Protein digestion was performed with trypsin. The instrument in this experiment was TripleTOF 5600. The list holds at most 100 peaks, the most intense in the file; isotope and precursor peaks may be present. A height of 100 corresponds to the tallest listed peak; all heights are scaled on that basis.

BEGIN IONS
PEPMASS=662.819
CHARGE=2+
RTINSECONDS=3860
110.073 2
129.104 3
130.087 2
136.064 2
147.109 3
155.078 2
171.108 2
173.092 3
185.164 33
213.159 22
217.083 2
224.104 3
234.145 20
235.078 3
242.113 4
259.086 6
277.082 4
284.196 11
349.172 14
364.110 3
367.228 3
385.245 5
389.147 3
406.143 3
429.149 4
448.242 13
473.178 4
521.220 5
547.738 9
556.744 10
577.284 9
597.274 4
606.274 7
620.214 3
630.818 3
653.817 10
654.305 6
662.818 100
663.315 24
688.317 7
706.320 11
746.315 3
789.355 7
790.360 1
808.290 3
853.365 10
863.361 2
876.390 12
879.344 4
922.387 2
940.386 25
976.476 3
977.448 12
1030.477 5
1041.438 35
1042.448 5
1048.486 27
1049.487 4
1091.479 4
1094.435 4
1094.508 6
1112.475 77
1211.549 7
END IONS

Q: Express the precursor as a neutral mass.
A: The neutral mass is 1323.623 Da, from (m/z − 1.00728) × 2.

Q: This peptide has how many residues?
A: It contains 12 residues.

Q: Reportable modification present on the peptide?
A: Yes, it is modified: oxidation on M6.

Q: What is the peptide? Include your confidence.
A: LVATSM[Oxidation]EEVDSK 99%

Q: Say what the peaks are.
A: y1-NH3 at 130.087, int. AT at 173.092, a2 at 185.164, b2 at 213.159, y2 at 234.145, b3 at 284.196, y3 at 349.172, b4-H2O at 367.228, b4 at 385.245, y4 at 448.242, y9++ at 521.220, y10-H2O++ at 547.738, y10++ at 556.744, y5 at 577.284, y11-H2O++ at 597.274, y11++ at 606.274, prec-CH4SO++ at 630.818, prec-H2O++ at 653.817, prec-NH3++ at 654.305, prec++ at 662.818, prec++ isotope at 663.315, y6-H2O at 688.317, y6 at 706.320, y7 at 853.365, y8-CH4SO at 876.390, y8-H2O at 922.387, y8 at 940.386, b9 at 976.476, y9 at 1041.438, y9 isotope at 1042.448, b10 at 1091.479, y10 at 1112.475, y11 at 1211.549

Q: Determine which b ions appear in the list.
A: b2, b3, b4, b9 and b10.

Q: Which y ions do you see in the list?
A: y2, y3, y4, y5, y6, y7, y8, y9, y10 and y11.

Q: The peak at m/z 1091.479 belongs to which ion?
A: Assignment for m/z 1091.479: b10, i.e. the first 10 residues (LVATSMEEVD), charge 1+.